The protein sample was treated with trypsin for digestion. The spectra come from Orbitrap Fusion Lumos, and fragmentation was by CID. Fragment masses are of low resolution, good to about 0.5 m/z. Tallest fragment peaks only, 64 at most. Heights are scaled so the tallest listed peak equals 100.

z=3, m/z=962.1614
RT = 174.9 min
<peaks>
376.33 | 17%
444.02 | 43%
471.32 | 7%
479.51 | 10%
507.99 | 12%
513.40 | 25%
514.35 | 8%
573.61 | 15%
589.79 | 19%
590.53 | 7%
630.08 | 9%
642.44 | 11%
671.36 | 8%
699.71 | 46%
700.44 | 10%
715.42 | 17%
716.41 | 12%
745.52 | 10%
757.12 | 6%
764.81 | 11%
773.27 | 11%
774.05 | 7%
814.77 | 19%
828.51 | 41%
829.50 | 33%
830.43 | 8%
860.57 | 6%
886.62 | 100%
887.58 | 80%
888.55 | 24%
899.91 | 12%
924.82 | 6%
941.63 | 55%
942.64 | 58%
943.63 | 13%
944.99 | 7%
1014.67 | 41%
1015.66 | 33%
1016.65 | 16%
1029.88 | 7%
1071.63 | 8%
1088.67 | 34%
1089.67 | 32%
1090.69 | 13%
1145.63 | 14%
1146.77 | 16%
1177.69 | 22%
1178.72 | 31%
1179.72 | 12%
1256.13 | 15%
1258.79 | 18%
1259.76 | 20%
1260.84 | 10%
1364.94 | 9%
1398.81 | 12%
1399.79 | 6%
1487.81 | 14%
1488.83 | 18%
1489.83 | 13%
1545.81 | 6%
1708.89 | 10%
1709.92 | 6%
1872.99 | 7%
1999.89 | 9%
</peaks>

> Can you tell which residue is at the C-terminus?
Residue: lysine (K).

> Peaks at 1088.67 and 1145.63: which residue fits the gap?
The spacing of 56.96 matches glycine (G), whose residue mass is 57.02.

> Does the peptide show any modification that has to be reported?
Yes. Present: a TMT 6/10/11-plex tag on the N-terminus and a TMT 6/10/11-plex tag on K21.

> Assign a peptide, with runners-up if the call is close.
* [TMT6plex]-NQNEIIFGLNDGYYGAPFEHK[TMT6plex] 99%

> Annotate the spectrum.
y5: 886.62
b6: 941.63
y10++: 699.71
y5++: 444.02
y7: 1014.67
b5: 828.51
b7: 1088.67
y7 iso1: 1015.66
y2: 513.40
y8: 1177.69
b9: 1258.79
b4: 715.42
y1: 376.33
b8++: 573.61
b11: 1487.81
b8: 1145.63
y7++: 507.99
y3: 642.44
b12++: 773.27
y6++: 479.51
b9++: 630.08
y2 iso1: 514.35
b7-NH3: 1071.63
b6++: 471.32
y11++: 757.12

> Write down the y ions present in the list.
y1, y2, y3, y5, y6, y7, y8, y10 and y11.

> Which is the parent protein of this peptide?
UV radiation resistance-associated gene protein (UVRAG, Q9P2Y5), residues 149 to 169.

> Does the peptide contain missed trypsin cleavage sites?
No missed cleavages.

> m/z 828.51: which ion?
The signal at m/z 828.51 is annotated b5: the first 5 residues (NQNEI), charge 1+.